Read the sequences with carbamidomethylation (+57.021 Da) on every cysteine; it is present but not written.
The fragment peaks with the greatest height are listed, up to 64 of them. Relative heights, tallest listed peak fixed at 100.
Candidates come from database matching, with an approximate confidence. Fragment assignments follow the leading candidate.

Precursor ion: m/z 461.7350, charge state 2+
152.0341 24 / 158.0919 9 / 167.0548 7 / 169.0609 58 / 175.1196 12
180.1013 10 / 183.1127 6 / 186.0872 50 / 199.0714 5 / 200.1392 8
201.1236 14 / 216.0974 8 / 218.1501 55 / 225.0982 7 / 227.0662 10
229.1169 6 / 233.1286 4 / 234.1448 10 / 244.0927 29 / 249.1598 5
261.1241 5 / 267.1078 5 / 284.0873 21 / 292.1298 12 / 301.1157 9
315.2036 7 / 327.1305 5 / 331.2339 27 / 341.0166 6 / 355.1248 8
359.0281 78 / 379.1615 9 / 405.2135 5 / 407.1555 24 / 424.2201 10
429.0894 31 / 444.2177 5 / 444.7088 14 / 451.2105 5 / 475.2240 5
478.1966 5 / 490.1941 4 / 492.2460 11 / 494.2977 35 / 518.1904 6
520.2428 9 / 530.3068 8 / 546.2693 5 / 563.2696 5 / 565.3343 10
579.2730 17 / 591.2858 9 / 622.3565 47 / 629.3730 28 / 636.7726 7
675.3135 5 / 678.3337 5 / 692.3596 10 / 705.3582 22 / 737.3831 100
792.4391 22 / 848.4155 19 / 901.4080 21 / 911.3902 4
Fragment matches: 737.38 [y7], 169.06 [b2-NH3], 218.15 [y2], 186.09 [b2], 622.36 [y6], 494.30 [y4], 244.09 [int QD], 331.23 [y3], 407.16 [int DGAY], 284.09 [b3-NH3], 848.42 [y8-NH3], 201.12 [y2-NH3], 292.13 [int GAY], 565.33 [y5], 424.22 [y8-H2O++], 301.12 [b3], 158.09 [a2], 200.14 [y2-H2O], 216.10 [int QD-CO], 405.21 [int GAYL]
Likeliest peptide: GQDGAYLAK (prob. 0.99)
Chemical formula: C40H63N11O14; Precursor error: -0.2 ppm; Share of listed intensity explained: 53%; Measured neutral mass: 921.455 Da; Residues the ladder does not order: G1-Q2, A8-K9

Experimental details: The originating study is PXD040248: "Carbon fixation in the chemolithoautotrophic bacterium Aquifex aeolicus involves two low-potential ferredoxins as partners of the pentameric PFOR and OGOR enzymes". This sample is of Aquifex aeolicus origin. Sample details: strain: VF5; material: cells; medium: SME mineral medium with thiosulfate under H2/CO2; time: late exponential phase; extract: total protein extract (5% SDS), S-Trap digestion. Protease used: trypsin. Acquired on Q Exactive with HCD.